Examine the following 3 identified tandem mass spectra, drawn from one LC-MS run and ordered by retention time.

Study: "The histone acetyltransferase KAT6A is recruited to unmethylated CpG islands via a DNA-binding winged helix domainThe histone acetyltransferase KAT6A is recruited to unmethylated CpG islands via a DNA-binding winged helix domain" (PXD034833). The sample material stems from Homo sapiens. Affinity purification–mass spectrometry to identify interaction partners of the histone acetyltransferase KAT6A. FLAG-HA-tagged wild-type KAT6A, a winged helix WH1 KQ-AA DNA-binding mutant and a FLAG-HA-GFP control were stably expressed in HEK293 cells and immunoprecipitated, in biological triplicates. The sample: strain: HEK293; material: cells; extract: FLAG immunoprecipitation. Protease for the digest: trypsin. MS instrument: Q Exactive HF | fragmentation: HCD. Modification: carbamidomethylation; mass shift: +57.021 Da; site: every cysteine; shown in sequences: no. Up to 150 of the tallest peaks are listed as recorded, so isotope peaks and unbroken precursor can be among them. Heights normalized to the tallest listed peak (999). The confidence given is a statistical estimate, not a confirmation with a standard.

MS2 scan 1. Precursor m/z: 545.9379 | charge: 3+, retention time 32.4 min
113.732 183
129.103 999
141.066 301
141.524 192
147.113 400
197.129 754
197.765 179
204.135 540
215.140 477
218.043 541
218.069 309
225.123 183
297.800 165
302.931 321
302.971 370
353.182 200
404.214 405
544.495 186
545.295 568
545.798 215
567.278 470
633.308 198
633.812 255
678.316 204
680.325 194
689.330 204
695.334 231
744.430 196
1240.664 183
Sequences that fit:
#1 ELQKANQEQYAEGK (prob. 0.90)
Calculated mass: 1634.7900 Da
Identified fragments: 147.113 = y1 | 204.135 = y2 | 404.214 = y4 | 567.278 = y5 | 695.334 = y6 | 633.308 = y11 2+ | 129.103 = y1-H2O | 678.316 = y6-NH3 | 225.123 = b2-H2O | 353.182 = b3-H2O | 215.140 = a2 | 633.812 = y11 2+ M+1

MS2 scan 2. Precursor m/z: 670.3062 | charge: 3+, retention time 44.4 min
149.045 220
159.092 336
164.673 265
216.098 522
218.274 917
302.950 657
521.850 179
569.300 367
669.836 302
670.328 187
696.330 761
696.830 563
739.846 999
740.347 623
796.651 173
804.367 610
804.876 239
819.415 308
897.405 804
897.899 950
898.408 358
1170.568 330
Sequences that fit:
#1 SQWESPSPTPSYRDSER (prob. 0.90)
Calculated mass: 2007.8922 Da
Identified fragments: 696.330 = y12 2+ | 739.846 = y13 2+ | 804.367 = y14 2+ | 897.405 = y15 2+ | 216.098 = b2 | 159.092 = imm W | 696.830 = y12 2+ M+1 | 740.347 = y13 2+ M+1 | 804.876 = y14 2+ M+1 | 897.899 = y15 2+ M+1 | 898.408 = y15 2+ M+2

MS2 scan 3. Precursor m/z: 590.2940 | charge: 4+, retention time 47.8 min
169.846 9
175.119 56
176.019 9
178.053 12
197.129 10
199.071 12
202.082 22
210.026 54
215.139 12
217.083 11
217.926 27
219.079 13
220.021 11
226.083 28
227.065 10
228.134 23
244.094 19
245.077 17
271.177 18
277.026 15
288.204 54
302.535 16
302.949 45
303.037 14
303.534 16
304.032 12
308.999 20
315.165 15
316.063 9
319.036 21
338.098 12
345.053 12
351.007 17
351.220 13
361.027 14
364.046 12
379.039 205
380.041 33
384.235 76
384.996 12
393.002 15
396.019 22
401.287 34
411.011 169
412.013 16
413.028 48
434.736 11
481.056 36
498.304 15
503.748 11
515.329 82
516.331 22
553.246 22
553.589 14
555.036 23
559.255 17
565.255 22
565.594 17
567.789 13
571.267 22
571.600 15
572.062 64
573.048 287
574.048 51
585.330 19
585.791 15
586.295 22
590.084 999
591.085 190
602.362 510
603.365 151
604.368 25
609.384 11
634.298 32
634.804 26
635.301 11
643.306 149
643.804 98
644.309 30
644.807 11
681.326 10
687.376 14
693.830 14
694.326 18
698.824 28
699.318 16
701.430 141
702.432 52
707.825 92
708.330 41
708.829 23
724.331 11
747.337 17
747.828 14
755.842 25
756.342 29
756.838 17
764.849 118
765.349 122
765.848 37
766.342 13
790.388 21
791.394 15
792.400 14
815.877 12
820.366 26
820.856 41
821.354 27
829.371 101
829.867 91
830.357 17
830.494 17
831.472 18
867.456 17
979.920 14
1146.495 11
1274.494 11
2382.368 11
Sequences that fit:
#1 VQRPKEESSEDENEVSNILR (prob. 0.99)
Calculated mass: 2357.1459 Da
Identified fragments: 175.119 = y1 | 288.204 = y2 | 401.287 = y3 | 515.329 = y4 | 602.362 = y5 | 701.430 = y6 | 351.220 = y6 2+ | 228.134 = b2 | 384.235 = b3 | 609.384 = b5 | 585.791 = b10 2+ | 643.306 = b11 2+ | 707.825 = b12 2+ | 764.849 = b13 2+ | 829.371 = b14 2+ | 553.246 = b14 3+ | 271.177 = y2-NH3 | 498.304 = y4-NH3 | 585.330 = y5-NH3 | 693.830 = y12-H2O 2+ | 694.326 = y12-NH3 2+ | 634.298 = b11-H2O 2+ | 698.824 = b12-H2O 2+ | 755.842 = b13-H2O 2+ | 756.342 = b13-NH3 2+ | 820.366 = b14-H2O 2+ | 820.856 = b14-NH3 2+ | 199.071 = ES-H2O internal | 202.082 = SN internal | 217.083 = ES internal | 226.083 = EN-H2O internal | 227.065 = ED-H2O internal | 244.094 = EN internal | 245.077 = ED internal | 315.165 = SNI internal | 516.331 = y4 M+1 | 603.365 = y5 M+1 | 604.368 = y5 M+2 | 634.804 = b11-H2O 2+ M+1 | 635.301 = b11-H2O 2+ M+2 | 643.804 = b11 2+ M+1 | 644.309 = b11 2+ M+2 | 644.807 = b11 2+ M+3 | 702.432 = y6 M+1 | 708.330 = b12 2+ M+1 | 708.829 = b12 2+ M+2 | 756.838 = b13-NH3 2+ M+1 | 765.349 = b13 2+ M+1 | 765.848 = b13 2+ M+2 | 821.354 = b14-NH3 2+ M+1 | 829.867 = b14 2+ M+1